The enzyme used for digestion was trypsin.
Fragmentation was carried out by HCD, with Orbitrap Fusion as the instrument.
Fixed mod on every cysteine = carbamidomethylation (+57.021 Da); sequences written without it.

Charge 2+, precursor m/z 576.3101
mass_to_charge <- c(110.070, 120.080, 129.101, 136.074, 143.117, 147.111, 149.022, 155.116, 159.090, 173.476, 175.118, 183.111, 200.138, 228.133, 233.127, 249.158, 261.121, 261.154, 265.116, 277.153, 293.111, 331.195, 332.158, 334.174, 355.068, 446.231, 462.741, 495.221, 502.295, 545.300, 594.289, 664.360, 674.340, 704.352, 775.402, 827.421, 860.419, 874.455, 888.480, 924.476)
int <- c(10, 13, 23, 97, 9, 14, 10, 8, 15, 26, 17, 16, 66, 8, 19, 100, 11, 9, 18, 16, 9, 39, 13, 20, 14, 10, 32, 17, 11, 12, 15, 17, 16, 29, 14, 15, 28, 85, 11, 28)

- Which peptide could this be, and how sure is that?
  NLPYAYVPSK
Assignment confidence: 0.99
Runners-up: none found

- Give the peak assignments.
  147.111 y1
331.195 y3
664.360 y6
827.421 y7
924.476 y8
462.741 y8^2+
228.133 b2
129.101 y1-H2O
200.138 a2
332.158 internal PYA
495.221 internal PYAY
594.289 internal PYAYV
136.074 imm Y
Another precursor seems to contribute: YIGISDLQNK, 2+, precursor 575.81. Ions: y2 261.154, b2 277.153, b3 334.174, y4 502.295, y6 704.352, y8 874.455